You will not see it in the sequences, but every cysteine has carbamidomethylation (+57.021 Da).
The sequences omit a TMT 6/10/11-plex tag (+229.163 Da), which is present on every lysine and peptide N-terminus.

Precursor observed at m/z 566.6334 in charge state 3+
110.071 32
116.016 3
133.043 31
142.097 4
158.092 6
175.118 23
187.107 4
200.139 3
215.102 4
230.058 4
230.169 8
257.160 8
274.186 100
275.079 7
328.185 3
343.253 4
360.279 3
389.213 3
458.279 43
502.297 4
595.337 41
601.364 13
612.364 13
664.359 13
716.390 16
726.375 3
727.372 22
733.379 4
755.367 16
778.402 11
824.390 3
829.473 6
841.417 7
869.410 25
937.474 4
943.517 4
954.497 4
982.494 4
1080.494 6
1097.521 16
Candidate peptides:
  IDHCNIDVLDVR 0.99
Calculated mass: 1696.8769 Da
Backbone bonds with an ion: 11 of 11
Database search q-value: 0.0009
Protein match: RNI-like protein (NEMVEDRAFT_v1g3580, A7SY43)
Location: 136-147
Observed mass: 1696.878 Da
Assignments: y1 175.118 | y2 274.186 | y3 389.213 | y4 502.297 | y5 601.364 | y6 716.390 | y7 829.473 | y8 943.517 | b1 343.253 | b2 458.279 | b3 595.337 | b4 755.367 | b5 869.410 | b6 982.494 | b7 1097.521 | y1-NH3 158.092 | y2-NH3 257.160 | b7-NH3 1080.494 | a4 727.372 | a5 841.417 | a6 954.497 | int. DV-CO 187.107 | int. DV 215.102 | int. CN 275.079 | int. IDV 328.185 | immonium H 110.071 | immonium C(cam) 133.043 | tag ion 230.169

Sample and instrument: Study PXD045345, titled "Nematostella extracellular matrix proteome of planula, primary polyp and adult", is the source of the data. The analysed material came from Nematostella vectensis. Experimental condition: material: decellularized mesoglea (extracellular matrix). enzyme=trypsin. Instrument used: Q Exactive.